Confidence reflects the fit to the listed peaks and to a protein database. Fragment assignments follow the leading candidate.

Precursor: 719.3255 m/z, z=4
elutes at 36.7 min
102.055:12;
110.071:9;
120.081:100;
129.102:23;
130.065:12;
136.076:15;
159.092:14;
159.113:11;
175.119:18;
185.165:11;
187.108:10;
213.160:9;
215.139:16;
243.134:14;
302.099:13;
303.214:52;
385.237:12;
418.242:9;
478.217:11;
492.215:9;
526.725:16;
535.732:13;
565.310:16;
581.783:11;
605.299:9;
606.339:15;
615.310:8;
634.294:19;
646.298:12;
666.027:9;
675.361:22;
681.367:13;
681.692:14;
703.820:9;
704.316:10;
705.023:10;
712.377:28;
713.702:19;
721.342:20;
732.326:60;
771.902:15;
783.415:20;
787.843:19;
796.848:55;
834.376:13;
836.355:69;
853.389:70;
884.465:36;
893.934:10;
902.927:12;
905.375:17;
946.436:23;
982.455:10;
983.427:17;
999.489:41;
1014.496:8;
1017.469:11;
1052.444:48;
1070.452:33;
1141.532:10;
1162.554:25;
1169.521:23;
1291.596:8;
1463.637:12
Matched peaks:
imm. F 120.081
y(14)^2 853.389
b(8) 836.355
y(12)^2 732.326
y(13)^2 796.848
y(2) 303.214
b(10)-H2O 1052.444
y(8) 999.489
y(7) 884.465
b(10) 1070.452
y(5) 712.377
y(9) 1162.554
y(16)^2 946.436
b(11) 1169.521
y(6) 783.415
y(13)-H2O^2 787.843
b(6) 634.294
y(1) 175.119
b(9) 983.427
int LE-CO 215.139
y(4) 565.310
b(10)-H2O^2 526.725
imm. Y 136.076
int LE 243.134
int EGD 302.099
b(10)^2 535.732
y(15)^2 902.927
imm. E 102.055
y(10)^2 646.298
y(12) 1463.637
int SV-CO 159.113
y(9)^2 581.783
int VL-CO 185.165
y(11)^2 M+1 704.316
y(8)-NH3 982.455
a(11) 1141.532
int SV 187.108
y(11)^2 703.820
b(9)^2 492.215
int VL 213.160
y(3) 418.242
y(10) 1291.596
Top hit: GGRFTDSDFSVLEGDEYDTAFFDKR
Conf.: 99%
Competing matches: none
Formula: C127H180N32O45 | Theoretical neutral mass: 2873.2780 Da | Precursor error: -1.8 ppm | Cleavages seen: 18 of 24 | Source protein: UDP-N-acetylmuramate (Amuc_0681, B2UPY3) | Measured neutral mass: 2873.273 Da | Order not shown by the fragments: G1-D6, S7-D8

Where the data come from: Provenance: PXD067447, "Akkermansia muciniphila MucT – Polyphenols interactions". Species: Akkermansia muciniphila ATCC BAA-835. The sample: strain: MucT (ATCC BAA-835); material: cells; medium: basal medium; treatment: vehicle control; time: 12 h. Proteins were proteolysed with trypsin. Measured on Orbitrap Exploris 480 (HCD).